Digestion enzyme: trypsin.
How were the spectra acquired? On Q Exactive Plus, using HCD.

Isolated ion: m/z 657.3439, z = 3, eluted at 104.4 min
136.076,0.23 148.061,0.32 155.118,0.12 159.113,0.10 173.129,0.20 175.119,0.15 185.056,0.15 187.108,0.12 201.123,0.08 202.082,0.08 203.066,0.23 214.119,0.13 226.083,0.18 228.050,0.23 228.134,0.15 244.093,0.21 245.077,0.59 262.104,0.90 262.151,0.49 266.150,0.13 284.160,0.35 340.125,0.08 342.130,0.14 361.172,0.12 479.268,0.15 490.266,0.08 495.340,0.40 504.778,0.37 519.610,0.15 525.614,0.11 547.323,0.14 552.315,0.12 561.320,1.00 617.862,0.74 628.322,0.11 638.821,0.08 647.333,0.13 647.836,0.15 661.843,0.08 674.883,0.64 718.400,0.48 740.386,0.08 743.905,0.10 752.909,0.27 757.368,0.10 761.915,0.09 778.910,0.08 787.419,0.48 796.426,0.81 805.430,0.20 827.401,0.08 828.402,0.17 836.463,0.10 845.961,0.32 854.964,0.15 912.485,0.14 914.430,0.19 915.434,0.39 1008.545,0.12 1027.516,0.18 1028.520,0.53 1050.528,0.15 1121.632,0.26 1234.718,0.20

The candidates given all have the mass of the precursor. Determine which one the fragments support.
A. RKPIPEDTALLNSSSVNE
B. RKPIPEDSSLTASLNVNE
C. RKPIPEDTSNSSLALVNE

Candidate A.

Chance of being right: 99%
Ion assignments: 561.32 is b10²⁺; 262.10 is y2; 796.43 is b15-H2O²⁺; 617.86 is b11²⁺; 674.88 is b12²⁺; 245.08 is y2-NH3; 718.40 is b13²⁺; 495.34 is b4; 504.78 is b9²⁺; 148.06 is y1; 845.96 is b16-H2O²⁺; 752.91 is b14-H2O²⁺; 1121.63 is b10; 244.09 is y2-H2O; 1234.72 is b11; 805.43 is b15²⁺; 854.96 is b16²⁺; 228.13 is internal LN; 342.13 is internal PED; 214.12 is internal VN; 1008.55 is b9; 187.11 is internal SV; 361.17 is y3; 552.32 is b10-H2O²⁺; 836.46 is b7; 159.11 is internal SV-CO; 761.92 is b14²⁺; 202.08 is internal NS